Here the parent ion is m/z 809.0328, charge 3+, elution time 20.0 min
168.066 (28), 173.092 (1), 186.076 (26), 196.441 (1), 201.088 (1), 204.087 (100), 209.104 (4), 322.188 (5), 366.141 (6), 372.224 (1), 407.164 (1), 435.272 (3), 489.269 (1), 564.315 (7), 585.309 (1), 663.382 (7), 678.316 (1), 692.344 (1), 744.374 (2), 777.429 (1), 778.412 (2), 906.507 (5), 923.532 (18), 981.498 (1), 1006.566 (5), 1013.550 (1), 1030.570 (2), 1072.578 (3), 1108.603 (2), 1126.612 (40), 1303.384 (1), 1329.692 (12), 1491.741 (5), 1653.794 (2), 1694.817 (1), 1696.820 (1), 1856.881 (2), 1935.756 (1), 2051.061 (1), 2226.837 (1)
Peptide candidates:
* AHIIEVN[Glycan:HexNAc5Hex3]K - very likely, 90%
Chemical formula: C99H165N17O52
Monoisotopic mass: 2424.0790 Da
Error: -1.0 ppm
Matched intensity: 87%
Cleavages seen: 6 of 7
Protein match: Uncharacterized protein (A0A671UBK6)
Observed mass: 2424.077 Da
Order not shown by the fragments: A1-H2
Annotated peaks: oxonium HexNAc = 204.087, Y1 = 1126.612, oxonium HexNAc-2H2O = 168.066, oxonium HexNAc-H2O = 186.076, Y0 = 923.532, Y2 = 1329.692, b6 = 663.382, b5 = 564.315, oxonium HexHexNAc = 366.141, b3 = 322.188, Y3 = 1491.741, b2 = 209.104, b4 = 435.272, Y4 = 1653.794, b7 = 777.429, y4 = 489.269

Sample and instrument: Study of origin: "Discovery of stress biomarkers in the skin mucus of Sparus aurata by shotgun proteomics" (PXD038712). Species sampled: Sparus aurata. Protein cleavage by trypsin. Instrument for these spectra: Q Exactive.